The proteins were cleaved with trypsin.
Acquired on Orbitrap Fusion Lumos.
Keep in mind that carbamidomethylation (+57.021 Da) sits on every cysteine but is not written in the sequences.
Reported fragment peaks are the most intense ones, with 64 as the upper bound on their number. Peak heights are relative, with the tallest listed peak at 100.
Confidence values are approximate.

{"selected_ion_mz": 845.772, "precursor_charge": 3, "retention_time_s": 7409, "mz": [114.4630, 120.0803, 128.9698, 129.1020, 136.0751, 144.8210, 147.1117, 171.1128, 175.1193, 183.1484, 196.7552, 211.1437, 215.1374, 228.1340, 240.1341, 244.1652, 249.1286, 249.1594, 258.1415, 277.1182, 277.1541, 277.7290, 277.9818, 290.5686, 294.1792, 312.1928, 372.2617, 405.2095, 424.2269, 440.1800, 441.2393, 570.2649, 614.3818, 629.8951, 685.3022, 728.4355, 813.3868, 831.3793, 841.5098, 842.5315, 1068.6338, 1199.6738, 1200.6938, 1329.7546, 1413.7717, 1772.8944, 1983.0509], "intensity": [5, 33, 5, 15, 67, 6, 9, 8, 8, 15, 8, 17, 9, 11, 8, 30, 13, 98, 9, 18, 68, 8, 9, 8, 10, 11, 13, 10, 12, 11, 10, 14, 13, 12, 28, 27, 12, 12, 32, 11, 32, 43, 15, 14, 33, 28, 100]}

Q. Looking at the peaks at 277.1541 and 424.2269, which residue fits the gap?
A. Here the gap is 147.0728, a match for phenylalanine (F) with its residue mass of 147.0684.

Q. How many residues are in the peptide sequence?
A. 21 residues long.

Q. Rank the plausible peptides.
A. LYFEPLTEEDVMNIINLEKPK (confidence 99%)

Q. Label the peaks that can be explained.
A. 147.11 y1, 244.17 y2, 372.26 y3, 614.38 y5, 728.44 y6, 841.51 y7, 1068.63 y9, 1199.67 y10, 1413.77 y12, 1772.89 y15, 1983.05 y17, 277.15 b2, 424.23 b3, 129.10 y1-H2O, 249.16 a2, 183.15 int. PL-CO, 211.14 int. PL, 215.14 int. LT, 228.13 int. NI, 240.13 int. EK-H2O, 258.14 int. EK, 277.12 int. FE, 294.18 int. PLT-H2O, 312.19 int. PLT, 440.18 int. YFE, 685.30 int. PLTEED, 120.08 immonium F, 136.08 immonium Y